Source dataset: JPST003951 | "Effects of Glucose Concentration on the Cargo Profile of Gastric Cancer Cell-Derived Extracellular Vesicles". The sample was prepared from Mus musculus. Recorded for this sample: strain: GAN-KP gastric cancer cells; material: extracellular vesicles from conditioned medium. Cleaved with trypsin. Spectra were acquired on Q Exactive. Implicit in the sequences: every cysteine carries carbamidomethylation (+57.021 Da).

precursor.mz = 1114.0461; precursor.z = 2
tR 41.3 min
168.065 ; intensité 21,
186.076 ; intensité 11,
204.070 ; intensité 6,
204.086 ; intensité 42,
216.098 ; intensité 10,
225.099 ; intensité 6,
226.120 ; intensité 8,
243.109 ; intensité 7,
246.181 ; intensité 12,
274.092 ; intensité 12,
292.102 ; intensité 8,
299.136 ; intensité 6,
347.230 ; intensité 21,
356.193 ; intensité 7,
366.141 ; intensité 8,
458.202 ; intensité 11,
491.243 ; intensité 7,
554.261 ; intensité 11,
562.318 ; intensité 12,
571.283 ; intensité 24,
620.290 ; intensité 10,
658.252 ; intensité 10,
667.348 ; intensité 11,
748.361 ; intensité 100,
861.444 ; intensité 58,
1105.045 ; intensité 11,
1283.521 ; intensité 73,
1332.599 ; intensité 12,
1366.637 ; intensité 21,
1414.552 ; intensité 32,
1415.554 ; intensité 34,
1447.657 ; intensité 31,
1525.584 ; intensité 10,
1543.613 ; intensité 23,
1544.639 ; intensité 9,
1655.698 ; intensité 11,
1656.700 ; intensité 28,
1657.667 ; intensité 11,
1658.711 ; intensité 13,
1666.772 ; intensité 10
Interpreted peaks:
246.18  y2 +VK
347.23  y3 +T
562.32  y5 +SQ
1366.64  y12
748.36  b6
861.44  b7 +I
1447.66  b12
1105.05  prec-H2O++
658.25  PQMDDA internal
Top hit: IYRAEDIPQMDDAFSQTVK
Certainty: strong, 90%
Mods: none | Molecular formula: C97H151N25O33S | Precursor error: +6.7 ppm | Intensity explained: 36% | From protein: Myoferlin (Myof, Q69ZN7) | Location: 364-382 | Species: Mus musculus | Precursor neutral mass: 2226.078 Da